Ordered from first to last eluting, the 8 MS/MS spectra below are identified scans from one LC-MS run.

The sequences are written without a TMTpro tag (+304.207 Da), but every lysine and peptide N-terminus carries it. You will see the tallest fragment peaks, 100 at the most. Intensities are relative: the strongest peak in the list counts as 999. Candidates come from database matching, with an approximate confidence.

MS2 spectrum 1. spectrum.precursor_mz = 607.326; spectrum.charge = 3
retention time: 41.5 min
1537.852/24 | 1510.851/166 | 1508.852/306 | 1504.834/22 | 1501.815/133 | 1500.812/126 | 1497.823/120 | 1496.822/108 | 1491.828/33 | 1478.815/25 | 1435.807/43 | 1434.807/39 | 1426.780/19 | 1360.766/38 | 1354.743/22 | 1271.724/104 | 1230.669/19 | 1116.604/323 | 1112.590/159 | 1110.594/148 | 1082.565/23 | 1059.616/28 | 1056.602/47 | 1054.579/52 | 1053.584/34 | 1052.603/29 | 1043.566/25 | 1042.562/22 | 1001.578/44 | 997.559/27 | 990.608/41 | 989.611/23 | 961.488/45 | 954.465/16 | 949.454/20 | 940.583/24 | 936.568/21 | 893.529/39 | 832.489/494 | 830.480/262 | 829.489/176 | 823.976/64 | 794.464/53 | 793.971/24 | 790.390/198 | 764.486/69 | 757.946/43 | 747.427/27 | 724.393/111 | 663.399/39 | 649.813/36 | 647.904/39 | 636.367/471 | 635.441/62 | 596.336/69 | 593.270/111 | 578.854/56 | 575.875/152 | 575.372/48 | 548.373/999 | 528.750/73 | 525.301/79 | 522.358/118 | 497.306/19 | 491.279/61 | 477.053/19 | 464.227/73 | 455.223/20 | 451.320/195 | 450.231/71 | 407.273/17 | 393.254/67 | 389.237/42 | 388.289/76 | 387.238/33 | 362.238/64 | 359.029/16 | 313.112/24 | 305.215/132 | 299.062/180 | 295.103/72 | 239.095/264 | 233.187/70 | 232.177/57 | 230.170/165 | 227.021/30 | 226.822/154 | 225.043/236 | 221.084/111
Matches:
- ADSPDHEELAK [0.90]
Calculated monoisotopic mass: 1818.9609 Da
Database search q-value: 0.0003
Fragment matches:
451.320 → y1
522.358 → y2
635.441 → y3
764.486 → y4
893.529 → y5
491.279 → b2
790.390 → b5
464.227 → b6^2+
528.750 → b7^2+
593.270 → b8^2+
649.813 → b9^2+
455.223 → b6-18^2+
305.215 → whole tag
Probably co-isolated: GYAQKDPK/3 at m/z 607.03, with b2 525.301, y2 548.373, b3 596.336, y3 663.399, b4 724.393, b6 1271.724

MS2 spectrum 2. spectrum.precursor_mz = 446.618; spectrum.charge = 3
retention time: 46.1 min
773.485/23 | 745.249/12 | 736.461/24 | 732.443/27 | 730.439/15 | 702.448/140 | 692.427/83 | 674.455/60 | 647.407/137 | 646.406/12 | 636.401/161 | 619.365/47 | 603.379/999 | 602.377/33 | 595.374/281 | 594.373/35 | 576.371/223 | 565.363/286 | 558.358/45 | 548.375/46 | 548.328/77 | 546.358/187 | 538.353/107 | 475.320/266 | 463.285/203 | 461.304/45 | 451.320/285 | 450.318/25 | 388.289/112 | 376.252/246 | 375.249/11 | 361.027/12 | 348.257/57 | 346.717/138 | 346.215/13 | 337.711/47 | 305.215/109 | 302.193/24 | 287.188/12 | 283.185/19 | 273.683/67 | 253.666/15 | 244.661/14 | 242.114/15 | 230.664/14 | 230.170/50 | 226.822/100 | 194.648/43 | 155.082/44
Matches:
- AVAGVANK [0.99]
Calculated monoisotopic mass: 1336.8324 Da
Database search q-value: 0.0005
Fragment matches:
451.320 → y1
565.363 → y2
283.185 → y2^2+
636.401 → y3
376.252 → b1
475.320 → b2
546.358 → b3
603.379 → b4
702.448 → b5
773.485 → b6
348.257 → a1
674.455 → a5
305.215 → whole tag

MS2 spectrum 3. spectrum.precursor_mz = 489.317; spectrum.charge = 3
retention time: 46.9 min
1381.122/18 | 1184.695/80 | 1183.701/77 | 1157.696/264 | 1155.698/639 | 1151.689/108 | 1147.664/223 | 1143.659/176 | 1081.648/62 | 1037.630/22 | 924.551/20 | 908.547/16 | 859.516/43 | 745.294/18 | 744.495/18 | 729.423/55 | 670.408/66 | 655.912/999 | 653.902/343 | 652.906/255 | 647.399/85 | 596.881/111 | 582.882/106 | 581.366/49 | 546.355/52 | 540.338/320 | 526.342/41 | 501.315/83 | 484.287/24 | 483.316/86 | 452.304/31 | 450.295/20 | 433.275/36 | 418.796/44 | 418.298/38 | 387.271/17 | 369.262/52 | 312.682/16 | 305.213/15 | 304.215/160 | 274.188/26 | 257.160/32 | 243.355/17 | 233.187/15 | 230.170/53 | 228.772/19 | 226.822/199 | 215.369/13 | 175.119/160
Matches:
- KVENIVR [0.99]
Calculated monoisotopic mass: 1464.9273 Da
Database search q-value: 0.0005
Fragment matches:
175.119 → y1
274.188 → y2
387.271 → y3
501.315 → y4
729.423 → y6
369.262 → b1^2+
418.796 → b2^2+
483.316 → b3^2+
540.338 → b4^2+
596.881 → b5^2+
257.160 → y2-17
484.287 → y4-17
305.213 → whole tag

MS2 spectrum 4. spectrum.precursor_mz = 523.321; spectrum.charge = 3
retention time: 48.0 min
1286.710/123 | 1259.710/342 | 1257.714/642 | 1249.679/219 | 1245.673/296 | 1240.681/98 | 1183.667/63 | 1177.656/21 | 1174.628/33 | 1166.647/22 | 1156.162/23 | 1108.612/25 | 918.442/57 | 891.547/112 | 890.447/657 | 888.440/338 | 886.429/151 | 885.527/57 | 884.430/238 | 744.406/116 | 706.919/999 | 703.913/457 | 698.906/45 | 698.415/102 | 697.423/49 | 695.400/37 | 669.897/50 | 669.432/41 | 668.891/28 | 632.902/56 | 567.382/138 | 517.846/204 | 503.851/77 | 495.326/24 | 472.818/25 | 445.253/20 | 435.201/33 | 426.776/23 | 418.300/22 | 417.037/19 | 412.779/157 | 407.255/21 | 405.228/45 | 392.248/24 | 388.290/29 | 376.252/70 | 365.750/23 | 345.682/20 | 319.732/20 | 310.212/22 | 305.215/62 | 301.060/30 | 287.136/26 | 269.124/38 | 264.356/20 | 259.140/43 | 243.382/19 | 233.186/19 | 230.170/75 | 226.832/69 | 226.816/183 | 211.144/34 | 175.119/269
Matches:
- SKPIVMER [0.90]
Calculated monoisotopic mass: 1566.9413 Da
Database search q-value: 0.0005
Fragment matches:
175.119 → y1
435.201 → y3
744.406 → y6
392.248 → b1
412.779 → b2^2+
517.846 → b4^2+
567.382 → b5^2+
632.902 → b6^2+
697.423 → b7^2+
287.136 → y2-17
305.215 → whole tag

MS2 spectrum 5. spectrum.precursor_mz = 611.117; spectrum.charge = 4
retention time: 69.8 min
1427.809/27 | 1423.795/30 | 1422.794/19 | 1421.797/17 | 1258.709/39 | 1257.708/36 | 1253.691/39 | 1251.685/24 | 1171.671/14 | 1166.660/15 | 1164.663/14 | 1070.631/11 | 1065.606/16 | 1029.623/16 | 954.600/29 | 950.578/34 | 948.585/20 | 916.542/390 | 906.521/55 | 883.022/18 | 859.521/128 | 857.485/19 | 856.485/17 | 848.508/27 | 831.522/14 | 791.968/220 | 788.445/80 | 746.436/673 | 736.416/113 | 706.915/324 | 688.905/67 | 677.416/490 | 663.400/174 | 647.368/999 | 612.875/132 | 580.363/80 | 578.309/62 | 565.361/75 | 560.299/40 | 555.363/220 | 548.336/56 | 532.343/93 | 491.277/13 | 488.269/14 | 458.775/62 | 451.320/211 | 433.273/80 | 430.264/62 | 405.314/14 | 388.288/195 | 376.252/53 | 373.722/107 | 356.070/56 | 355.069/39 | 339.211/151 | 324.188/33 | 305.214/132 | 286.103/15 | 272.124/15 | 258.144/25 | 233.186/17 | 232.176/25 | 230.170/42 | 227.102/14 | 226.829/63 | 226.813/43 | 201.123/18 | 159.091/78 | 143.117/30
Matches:
- AGVDVLGISTDKPEK [0.99]
Calculated monoisotopic mass: 2440.4359 Da
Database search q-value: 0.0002
Fragment matches:
451.320 → y1
580.363 → y2
677.416 → y3
339.211 → y3^2+
555.363 → y4^2+
612.875 → y5^2+
663.400 → y6^2+
706.915 → y7^2+
791.968 → y9^2+
848.508 → y10^2+
376.252 → b1
433.273 → b2
532.343 → b3
647.368 → b4
746.436 → b5
859.521 → b6
916.542 → b7
1029.623 → b8
883.022 → b12^2+
831.522 → a6
201.123 → int IS
227.102 → int PE
258.144 → int GIS
272.124 → int GVD
548.336 → int DK
736.416 → int STDK
305.214 → whole tag

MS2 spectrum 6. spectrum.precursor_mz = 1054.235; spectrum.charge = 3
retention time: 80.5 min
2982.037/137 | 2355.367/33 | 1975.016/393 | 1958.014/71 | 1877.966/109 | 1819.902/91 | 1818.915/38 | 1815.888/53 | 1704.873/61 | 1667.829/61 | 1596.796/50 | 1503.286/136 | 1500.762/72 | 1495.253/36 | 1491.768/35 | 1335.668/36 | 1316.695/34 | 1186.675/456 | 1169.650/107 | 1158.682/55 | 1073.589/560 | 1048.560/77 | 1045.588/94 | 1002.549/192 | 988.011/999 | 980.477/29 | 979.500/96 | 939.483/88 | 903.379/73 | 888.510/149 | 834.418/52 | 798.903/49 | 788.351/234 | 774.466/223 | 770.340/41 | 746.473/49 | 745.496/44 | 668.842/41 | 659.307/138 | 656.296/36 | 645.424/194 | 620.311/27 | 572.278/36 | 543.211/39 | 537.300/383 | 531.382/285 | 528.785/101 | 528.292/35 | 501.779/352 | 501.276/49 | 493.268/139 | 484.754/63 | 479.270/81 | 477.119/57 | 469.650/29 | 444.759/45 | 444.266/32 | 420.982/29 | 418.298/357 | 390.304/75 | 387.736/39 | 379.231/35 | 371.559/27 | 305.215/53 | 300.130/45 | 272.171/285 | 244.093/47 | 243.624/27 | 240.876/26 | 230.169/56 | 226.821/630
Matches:
- LLNENNALPPLANFKDESGNEPR [0.99]
Calculated monoisotopic mass: 3159.6810 Da
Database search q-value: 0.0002
Fragment matches:
272.171 → y2
572.278 → y5
659.307 → y6
788.351 → y7
903.379 → y8
1335.668 → y9
1596.796 → y11
798.903 → y11^2+
1667.829 → y12
834.418 → y12^2+
1877.966 → y14
939.483 → y14^2+
1975.016 → y15
988.011 → y15^2+
418.298 → b1
531.382 → b2
645.424 → b3
774.466 → b4
888.510 → b5
1002.549 → b6
1073.589 → b7
1186.675 → b8
770.340 → y7-18
979.500 → y15-17^2+
1169.650 → b8-17
390.304 → a1
746.473 → a4
1045.588 → a7
1158.682 → a8
1048.560 → precursor-17^3+
244.093 → int NE
300.130 → int NNA
379.231 → int ALPP
305.215 → whole tag

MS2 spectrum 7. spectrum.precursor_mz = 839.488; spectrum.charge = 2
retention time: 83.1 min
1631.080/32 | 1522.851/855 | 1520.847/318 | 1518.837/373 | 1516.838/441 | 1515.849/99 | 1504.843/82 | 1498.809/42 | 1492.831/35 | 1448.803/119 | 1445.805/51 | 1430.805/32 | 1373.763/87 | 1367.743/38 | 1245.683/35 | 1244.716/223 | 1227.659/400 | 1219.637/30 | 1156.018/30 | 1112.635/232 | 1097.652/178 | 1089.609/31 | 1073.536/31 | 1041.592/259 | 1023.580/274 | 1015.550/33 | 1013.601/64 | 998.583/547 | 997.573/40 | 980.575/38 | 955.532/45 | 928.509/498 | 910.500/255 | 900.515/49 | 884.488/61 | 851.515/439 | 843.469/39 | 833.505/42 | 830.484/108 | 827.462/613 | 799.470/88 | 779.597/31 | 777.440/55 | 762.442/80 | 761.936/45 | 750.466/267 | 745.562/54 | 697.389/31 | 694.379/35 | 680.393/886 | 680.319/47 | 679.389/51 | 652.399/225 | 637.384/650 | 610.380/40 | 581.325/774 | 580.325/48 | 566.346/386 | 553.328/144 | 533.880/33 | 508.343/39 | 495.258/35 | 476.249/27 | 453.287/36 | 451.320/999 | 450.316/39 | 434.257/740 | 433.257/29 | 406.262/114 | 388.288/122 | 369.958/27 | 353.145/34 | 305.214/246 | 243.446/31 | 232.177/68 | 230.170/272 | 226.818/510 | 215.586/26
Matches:
- EFVFTIADK [0.99]
Calculated monoisotopic mass: 1676.9635 Da
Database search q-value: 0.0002
Fragment matches:
451.320 → y1
566.346 → y2
637.384 → y3
750.466 → y4
851.515 → y5
998.583 → y6
1097.652 → y7
1244.716 → y8
434.257 → b1
581.325 → b2
680.393 → b3
827.462 → b4
928.509 → b5
1041.592 → b6
1112.635 → b7
1227.659 → b8
833.505 → y5-18
980.575 → y6-18
910.500 → b5-18
1023.580 → b6-18
406.262 → a1
553.328 → a2
652.399 → a3
799.470 → a4
900.515 → a5
1013.601 → a6
830.484 → precursor-18^2+
495.258 → int FVFT
305.214 → whole tag

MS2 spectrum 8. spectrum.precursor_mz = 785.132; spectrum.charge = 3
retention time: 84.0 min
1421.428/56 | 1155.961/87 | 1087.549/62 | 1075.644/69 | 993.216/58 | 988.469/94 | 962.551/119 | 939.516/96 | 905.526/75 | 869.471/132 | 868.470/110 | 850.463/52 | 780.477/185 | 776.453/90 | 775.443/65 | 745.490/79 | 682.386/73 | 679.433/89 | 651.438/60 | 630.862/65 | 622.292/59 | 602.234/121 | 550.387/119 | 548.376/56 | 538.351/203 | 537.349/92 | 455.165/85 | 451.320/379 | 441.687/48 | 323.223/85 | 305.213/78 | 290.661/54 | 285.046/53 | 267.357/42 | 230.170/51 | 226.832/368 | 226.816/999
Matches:
- EALSSIGIQGLTVTEVK [0.90]
Calculated monoisotopic mass: 2352.3761 Da
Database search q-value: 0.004
Fragment matches:
451.320 → y1
550.387 → y2
679.433 → y3
780.477 → y4
905.526 → b6
962.551 → b7
1075.644 → b8
305.213 → whole tag

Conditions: Protease for the digest: trypsin. The instrument in this experiment was Orbitrap Fusion Lumos.